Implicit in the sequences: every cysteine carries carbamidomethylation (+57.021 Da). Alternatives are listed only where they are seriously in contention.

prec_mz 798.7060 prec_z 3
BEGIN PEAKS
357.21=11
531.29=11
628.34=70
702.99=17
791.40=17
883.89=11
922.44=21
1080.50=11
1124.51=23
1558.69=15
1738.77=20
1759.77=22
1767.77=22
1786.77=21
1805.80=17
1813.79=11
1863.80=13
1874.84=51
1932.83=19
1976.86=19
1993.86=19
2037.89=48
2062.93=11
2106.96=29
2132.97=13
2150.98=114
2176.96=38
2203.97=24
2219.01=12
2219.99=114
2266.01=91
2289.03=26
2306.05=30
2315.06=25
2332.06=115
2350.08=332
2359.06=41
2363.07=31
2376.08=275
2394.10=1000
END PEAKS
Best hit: not identified
Observed mass: 2393.096 Da

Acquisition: The sample was sourced from Mus musculus. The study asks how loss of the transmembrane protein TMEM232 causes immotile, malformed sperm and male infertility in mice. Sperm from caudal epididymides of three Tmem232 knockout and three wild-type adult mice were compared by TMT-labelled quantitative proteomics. Conditions of this sample: material: sperm from caudal epididymis; time: 8 weeks old; multiplexed genotypes: Tmem232 knockout and wild type. The digesting enzyme was trypsin. MS/MS acquired on timsTOF Pro. Fragments with a clear isotope pattern were recalculated as singly charged ions.